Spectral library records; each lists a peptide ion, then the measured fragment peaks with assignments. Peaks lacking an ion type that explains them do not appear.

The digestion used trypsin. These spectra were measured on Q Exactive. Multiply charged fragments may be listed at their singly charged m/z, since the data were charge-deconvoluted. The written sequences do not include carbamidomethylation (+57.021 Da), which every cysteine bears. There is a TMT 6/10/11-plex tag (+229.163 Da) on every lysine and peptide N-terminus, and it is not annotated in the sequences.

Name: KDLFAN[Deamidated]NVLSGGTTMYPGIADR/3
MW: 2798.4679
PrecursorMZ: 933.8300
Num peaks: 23
120.081 13 Imm-F
136.076 15 Imm-Y
175.119 25 y1
230.170 42 whole tag
268.166 6 PGI internal
628.342 23 y6
702.455 61 b2
791.405 10 y7
815.539 20 b3
922.444 6 y8
962.607 34 b4
1005.650 7 a5
1023.491 7 y9
1033.645 26 b5
1148.672 100 b6
1234.720 12 a7
1238.581 9 y12
1245.689 15 b7-NH3
1262.715 96 b7
1325.614 25 y13
1333.788 12 a8
1361.782 20 b8
1438.695 7 y14
Est. probability: 85%
Not ruled out: KDLFANN[Deamidated]VLSGGTTMYPGIADR (prob. 15%)